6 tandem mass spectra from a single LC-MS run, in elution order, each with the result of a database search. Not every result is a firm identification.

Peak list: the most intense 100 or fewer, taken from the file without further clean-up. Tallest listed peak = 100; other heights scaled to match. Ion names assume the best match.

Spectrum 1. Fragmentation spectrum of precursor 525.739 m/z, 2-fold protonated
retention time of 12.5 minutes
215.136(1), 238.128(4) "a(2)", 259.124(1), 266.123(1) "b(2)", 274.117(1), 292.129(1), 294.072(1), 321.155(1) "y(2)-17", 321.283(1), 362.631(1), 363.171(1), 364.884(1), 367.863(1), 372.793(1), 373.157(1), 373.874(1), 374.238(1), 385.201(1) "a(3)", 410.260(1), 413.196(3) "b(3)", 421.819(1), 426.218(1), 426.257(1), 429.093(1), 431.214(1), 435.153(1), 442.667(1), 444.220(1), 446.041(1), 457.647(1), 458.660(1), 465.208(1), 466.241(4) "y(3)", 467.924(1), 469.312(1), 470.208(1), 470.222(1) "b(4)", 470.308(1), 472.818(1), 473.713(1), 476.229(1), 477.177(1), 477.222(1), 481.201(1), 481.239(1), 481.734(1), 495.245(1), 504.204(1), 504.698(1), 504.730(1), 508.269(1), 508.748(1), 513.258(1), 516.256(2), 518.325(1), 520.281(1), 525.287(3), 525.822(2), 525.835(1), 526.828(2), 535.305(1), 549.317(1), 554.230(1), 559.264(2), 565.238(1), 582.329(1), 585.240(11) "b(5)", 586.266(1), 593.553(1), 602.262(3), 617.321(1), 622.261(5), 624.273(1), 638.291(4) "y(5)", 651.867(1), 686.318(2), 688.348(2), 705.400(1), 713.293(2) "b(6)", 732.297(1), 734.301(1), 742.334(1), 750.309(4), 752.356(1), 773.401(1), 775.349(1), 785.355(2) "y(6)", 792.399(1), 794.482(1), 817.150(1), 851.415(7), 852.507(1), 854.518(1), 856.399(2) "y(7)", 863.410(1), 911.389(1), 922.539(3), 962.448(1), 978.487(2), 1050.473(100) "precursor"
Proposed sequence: H[Carbamidomethyl]AFGDQYR 0.70 / [Carbamidomethyl]-HAFGDQYR 0.20
Localization is not certain.
Protein match: Isocitrate dehydrogenase [NADP] (CCNA_02607, A0A0H3C9I5)
Position in protein: 133-140
Species: Caulobacter vibrioides

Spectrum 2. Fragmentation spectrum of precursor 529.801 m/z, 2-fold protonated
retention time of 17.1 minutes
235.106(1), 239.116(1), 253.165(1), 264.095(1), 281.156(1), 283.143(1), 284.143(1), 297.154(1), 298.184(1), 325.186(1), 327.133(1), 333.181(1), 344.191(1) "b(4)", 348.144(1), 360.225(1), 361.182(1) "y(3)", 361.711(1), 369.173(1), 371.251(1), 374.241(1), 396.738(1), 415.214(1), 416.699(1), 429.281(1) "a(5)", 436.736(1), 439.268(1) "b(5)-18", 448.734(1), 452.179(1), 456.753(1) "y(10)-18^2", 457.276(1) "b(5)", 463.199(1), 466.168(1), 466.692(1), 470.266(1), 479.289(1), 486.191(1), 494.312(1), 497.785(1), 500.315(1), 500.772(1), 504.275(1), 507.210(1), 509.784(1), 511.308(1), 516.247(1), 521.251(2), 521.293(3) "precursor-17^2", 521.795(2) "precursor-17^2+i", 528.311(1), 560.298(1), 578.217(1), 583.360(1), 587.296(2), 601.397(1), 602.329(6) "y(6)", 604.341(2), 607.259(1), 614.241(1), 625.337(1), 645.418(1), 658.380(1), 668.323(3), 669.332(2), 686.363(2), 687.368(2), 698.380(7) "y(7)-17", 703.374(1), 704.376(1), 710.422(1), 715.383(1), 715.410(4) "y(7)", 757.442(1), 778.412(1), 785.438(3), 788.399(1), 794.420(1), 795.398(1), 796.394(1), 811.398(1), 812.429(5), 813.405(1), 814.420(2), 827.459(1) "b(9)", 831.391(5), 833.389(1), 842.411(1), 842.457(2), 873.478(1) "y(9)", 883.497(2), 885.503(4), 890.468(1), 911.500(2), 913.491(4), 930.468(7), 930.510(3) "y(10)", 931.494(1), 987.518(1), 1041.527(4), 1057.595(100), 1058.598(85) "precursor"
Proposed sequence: KGSALAAVEGR 0.75

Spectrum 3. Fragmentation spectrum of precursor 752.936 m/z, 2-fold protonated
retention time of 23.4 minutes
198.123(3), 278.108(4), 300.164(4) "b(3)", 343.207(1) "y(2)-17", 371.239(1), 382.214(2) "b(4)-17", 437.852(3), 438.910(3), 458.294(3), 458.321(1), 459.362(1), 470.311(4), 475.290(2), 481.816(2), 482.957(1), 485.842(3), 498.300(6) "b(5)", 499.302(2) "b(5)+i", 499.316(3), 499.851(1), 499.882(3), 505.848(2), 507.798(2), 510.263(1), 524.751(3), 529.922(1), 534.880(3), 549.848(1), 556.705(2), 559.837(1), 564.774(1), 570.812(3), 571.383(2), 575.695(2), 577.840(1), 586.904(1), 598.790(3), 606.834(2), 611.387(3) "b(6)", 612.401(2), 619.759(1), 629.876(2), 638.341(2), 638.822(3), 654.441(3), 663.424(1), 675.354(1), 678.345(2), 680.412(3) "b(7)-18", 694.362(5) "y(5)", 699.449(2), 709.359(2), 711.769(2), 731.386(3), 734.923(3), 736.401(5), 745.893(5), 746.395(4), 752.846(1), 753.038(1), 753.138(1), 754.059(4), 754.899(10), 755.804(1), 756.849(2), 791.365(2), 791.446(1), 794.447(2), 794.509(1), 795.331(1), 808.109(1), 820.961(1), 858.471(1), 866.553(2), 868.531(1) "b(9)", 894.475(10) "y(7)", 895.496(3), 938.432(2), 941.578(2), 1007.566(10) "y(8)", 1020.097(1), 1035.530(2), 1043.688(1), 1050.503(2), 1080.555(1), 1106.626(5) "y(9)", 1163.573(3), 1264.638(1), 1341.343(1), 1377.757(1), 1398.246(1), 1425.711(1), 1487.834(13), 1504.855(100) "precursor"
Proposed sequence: KGNVVLSLGYNK[Carbamidomethyl]R 0.70

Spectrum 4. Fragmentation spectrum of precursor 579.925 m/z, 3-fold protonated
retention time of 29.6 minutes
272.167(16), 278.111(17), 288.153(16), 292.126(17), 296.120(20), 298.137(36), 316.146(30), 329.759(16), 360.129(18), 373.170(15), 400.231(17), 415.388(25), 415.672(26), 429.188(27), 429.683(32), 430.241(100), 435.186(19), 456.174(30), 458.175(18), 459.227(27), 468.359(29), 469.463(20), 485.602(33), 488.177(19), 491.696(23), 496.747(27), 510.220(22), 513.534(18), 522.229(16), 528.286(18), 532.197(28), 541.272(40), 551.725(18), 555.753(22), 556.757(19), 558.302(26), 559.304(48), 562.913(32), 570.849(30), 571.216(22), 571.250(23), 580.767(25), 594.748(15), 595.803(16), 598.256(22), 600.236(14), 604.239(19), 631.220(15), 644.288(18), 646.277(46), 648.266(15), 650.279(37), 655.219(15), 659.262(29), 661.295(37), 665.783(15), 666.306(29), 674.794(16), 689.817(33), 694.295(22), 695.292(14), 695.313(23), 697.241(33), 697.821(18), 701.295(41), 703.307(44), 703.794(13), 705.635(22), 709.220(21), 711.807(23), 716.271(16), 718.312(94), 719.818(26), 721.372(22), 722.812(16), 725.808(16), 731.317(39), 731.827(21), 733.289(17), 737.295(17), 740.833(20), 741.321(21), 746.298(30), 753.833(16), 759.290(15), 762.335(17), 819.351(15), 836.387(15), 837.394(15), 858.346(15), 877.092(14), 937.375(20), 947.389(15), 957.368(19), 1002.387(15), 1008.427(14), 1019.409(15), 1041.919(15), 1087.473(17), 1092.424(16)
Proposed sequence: no reliable match

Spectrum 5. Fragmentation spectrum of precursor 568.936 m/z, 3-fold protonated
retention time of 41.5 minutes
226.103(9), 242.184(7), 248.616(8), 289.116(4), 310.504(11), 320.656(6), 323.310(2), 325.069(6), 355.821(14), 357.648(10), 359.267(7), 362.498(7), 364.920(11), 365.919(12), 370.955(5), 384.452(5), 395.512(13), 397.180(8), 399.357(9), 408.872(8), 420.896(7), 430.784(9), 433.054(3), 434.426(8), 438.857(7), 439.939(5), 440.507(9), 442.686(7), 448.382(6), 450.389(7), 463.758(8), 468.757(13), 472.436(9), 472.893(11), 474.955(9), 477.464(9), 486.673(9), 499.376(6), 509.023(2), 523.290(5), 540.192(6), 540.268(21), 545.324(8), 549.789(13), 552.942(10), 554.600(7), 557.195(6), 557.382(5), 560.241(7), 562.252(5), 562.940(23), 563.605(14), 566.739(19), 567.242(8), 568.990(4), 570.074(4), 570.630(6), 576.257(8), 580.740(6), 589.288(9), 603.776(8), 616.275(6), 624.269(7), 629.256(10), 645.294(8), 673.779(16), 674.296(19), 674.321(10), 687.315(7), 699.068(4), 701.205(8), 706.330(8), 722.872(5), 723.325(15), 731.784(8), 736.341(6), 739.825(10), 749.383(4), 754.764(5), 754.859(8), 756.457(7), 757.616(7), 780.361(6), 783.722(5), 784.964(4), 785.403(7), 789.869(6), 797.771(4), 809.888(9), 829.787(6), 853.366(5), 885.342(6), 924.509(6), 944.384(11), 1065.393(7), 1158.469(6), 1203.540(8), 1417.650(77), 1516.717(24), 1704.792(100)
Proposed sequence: none found

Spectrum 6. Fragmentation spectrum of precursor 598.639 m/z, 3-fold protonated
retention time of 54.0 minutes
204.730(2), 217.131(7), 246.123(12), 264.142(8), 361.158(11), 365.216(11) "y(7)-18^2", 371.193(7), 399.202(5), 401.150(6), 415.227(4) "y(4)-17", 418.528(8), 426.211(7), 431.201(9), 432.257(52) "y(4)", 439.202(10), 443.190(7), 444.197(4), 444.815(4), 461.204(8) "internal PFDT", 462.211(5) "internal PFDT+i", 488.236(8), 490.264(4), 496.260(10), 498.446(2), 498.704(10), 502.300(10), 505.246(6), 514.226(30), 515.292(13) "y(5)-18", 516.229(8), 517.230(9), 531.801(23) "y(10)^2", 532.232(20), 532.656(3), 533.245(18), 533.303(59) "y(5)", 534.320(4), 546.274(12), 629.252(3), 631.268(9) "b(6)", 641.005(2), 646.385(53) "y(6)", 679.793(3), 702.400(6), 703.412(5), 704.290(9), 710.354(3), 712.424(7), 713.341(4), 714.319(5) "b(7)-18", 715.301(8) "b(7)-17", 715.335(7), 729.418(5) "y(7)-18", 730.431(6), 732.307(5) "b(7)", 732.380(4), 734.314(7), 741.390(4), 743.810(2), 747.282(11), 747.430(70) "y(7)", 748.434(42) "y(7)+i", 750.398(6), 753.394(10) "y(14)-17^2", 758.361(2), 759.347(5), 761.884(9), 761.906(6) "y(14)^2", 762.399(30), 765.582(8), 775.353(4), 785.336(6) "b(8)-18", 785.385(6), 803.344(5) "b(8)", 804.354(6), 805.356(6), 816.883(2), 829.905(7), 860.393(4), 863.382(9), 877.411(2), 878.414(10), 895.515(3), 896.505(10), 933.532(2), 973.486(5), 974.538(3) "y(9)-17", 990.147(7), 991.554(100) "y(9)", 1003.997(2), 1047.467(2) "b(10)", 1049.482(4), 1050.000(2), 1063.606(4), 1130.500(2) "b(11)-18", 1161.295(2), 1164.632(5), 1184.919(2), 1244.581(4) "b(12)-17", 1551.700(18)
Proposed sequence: N[Deamidated]GVPFDTAPFTITSGIR 0.90
Modified residues: deamidation on N1
Explained intensity: 49%
Protein match: Serine hydroxymethyltransferase (glyA, Q9A8J6)
Position in protein: 353-369
Species: Caulobacter vibrioides
Stretches of unproven order: N1-V3, P4-D6, P9-F10, S14-R17

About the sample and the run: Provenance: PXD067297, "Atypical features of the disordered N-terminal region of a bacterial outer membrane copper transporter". Organism of origin: Caulobacter vibrioides NA1000. Recorded for this sample: strain: NA1000; medium: PYE. Protease used: trypsin. Source instrument: timsTOF Pro.